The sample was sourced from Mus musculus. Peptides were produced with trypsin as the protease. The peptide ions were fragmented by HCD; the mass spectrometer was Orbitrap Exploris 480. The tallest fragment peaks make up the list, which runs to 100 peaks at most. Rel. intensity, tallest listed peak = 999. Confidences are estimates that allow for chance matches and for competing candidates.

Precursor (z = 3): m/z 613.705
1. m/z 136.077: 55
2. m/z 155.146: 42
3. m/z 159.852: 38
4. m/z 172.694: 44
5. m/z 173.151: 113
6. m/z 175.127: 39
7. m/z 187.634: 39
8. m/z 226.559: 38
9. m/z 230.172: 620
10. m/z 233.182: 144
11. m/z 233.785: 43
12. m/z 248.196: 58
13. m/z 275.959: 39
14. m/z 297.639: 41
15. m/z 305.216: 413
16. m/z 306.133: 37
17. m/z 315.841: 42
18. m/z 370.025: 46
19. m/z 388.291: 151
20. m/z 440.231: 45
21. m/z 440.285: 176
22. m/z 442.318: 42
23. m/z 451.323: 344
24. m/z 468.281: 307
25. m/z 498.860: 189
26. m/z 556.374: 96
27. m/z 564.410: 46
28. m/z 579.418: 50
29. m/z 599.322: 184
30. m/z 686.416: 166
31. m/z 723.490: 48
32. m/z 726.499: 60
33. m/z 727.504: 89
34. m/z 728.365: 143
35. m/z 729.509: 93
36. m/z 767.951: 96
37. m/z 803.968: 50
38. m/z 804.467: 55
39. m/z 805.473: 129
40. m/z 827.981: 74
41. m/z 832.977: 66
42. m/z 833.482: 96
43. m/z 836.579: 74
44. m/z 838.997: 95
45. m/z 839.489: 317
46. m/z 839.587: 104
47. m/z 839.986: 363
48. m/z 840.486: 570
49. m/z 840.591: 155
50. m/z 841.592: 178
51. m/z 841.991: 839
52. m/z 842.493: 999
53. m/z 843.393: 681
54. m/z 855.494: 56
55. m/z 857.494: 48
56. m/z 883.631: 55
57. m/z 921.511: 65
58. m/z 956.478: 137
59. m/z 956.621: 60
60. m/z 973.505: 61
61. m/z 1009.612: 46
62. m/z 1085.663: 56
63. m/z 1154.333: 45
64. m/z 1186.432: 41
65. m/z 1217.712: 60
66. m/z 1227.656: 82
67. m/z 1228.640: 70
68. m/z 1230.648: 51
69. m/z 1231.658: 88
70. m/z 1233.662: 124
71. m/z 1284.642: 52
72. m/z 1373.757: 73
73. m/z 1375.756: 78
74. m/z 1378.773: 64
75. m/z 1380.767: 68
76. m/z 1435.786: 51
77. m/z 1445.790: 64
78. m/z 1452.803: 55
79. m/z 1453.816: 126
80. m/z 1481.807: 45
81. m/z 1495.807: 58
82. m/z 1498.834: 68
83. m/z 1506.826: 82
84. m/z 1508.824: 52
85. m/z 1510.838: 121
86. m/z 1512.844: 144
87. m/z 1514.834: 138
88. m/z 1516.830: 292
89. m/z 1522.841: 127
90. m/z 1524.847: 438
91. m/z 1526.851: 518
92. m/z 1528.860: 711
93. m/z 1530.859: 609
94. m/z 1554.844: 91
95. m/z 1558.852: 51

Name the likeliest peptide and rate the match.
[TMTpro]-YMEDLK[TMTpro]K[TMTpro], 0.99

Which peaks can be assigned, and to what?
451.32 = y1; 883.63 = y2; 442.32 = y2²⁺; 498.86 = y3²⁺; 556.37 = y4²⁺; 686.42 = y6²⁺; 468.28 = b1; 599.32 = b2; 728.37 = b3; 843.39 = b4; 956.48 = b5; 440.29 = a1; 136.08 = immonium Y; 305.22 = tag ion